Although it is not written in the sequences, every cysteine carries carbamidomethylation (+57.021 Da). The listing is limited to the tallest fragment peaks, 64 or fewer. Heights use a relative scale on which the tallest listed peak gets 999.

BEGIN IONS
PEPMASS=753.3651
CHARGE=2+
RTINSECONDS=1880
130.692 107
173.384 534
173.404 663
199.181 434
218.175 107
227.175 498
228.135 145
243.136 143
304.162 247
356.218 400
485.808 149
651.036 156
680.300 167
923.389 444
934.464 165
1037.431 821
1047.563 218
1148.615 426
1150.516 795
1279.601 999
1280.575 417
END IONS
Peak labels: 304.162: y2, 680.300: y5, 923.389: y7, 1037.431: y8, 1150.516: y9, 227.175: b2, 356.218: b3, 199.181: a2, 228.135: int. LN, 243.136: int. LE
Rank 1: ILELNDQNFDER
Confidence: very strong, 99%
Alternative assignments: -
Formula: C64H100N18O24; Mass error: -0.1 ppm; Bond coverage: 6 of 11; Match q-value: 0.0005; From protein: Thioredoxin (trxA2, A0A0D8FT52); Residues: 5-16; Order not shown by the fragments: D6-Q7, N8-D10, E11-R12

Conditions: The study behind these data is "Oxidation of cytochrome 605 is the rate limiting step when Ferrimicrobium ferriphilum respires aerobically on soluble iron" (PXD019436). Species of origin: Ferrimicrobium acidiphilum DSM 19497. The study asks which respiratory proteins let the acidophilic actinobacterium Ferrimicrobium acidiphilum oxidise extracellular ferrous iron, combining in situ absorbance kinetics on intact cells with genomic and proteomic analysis. For the proteome, a single cell pellet was digested and fractionated offline into 12 fractions, each analysed by LC-MS/MS. Sample conditions: run type: fraction series; strain: DSM 19497; material: cells; fraction: basic reverse phase fraction 07. The proteins had been digested by trypsin. The measurements used Orbitrap Fusion as the mass spectrometer and HCD for fragmentation.